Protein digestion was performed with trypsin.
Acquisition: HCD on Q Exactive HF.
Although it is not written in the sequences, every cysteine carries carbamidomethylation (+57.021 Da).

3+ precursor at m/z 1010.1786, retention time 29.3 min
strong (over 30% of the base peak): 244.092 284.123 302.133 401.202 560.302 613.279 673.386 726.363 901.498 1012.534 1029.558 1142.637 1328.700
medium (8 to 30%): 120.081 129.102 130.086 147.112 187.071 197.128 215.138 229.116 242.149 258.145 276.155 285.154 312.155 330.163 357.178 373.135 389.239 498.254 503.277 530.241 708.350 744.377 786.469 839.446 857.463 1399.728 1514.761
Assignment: DSVVETLLAQDETLDAGEIQDILGNLEK [confident]
Formula: C129H214N32O51; Monoisotopic mass: 3027.5136 Da; Error: +0.1 ppm; Neutral mass: 3027.514 Da; Order taken from the database: D1-V3, T6-L7, A9-L14, G17-E18
Annotated peaks: 147.112 y(1); 276.155 y(2); 389.239 y(3); 503.277 y(4); 560.302 y(5); 673.386 y(6); 786.469 y(7); 901.498 y(8); 1029.558 y(9); 1142.637 y(10); 1328.700 y(12); 1399.728 y(13); 302.133 b(3); 401.202 b(4); 530.241 b(5); 744.377 b(7); 857.463 b(8); 1514.761 b(14); 129.102 y(1)-H2O; 130.086 y(1)-NH3; 258.145 y(2)-H2O; 1012.534 y(9)-NH3; 284.123 b(3)-H2O; 613.279 b(6)-H2O; 726.363 b(7)-H2O; 839.446 b(8)-H2O; 187.071 int(DA); 197.128 int(TL-H2O); 215.138 int(TL); 229.116 int(VE); 242.149 int(IQ); 244.092 int(QD); 285.154 int(LGN); 312.155 int(VET-H2O); 330.163 int(VET); 357.178 int(IQD); 373.135 int(QDE)